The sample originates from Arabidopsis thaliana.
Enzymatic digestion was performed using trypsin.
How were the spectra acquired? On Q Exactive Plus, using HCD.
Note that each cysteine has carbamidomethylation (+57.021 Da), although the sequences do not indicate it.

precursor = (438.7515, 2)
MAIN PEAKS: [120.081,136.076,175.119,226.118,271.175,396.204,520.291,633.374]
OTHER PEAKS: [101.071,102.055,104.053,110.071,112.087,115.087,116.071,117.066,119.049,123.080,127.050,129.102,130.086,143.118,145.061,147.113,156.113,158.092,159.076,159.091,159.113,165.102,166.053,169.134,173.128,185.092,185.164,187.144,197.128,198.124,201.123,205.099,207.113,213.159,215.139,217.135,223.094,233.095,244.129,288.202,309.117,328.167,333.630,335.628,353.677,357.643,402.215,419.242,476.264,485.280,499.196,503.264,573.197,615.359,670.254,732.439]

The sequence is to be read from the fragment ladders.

Taking the precursor at m/z 438.7515 with its charge of 2+, we get a neutral mass of 875.488 Da.

Series: y; read from: C-terminus; start: water plus a proton (19.018):
y1 175.119: +156.101 = R
y2 288.202: +113.083 = L/I
y3 419.242: +131.040 = M
y4 520.291: +101.049 = T
y5 633.374: +113.083 = L/I
y6 732.439: +99.065 = V
From the final y ion to the whole peptide (MH+): 144.06 = a gap (could be G + S, in either order)

Series: b; read from: N-terminus; start: a proton (1.007):
b2 145.061: +144.054 = a gap (could be G + S, in either order)
b3 244.129: +99.068 = V

Partial sequence: <144.054>VLTMLR. Read L as L or I.

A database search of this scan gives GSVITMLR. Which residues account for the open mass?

144.054: GS, 144.053 by calculation
The peptide's calculated mass is 875.490 Da.

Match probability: 0.99
Annotated peaks:
520.291: y4
633.374: y5
175.119: y1
226.118: b3-H2O
271.175: y2-NH3
185.164: VI-CO internal
419.242: y3
732.439: y6
158.092: y1-NH3
233.095: TM internal
244.129: b3
145.061: b2
117.066: a2
197.128: IT-H2O internal
288.202: y2
215.139: IT internal
104.053: immonium M
402.215: y3-NH3
127.050: b2-H2O
503.264: y4-NH3
615.359: y5-H2O
187.144: IT-CO internal
112.087: immonium R-NH3
205.099: TM-CO internal
213.159: VI internal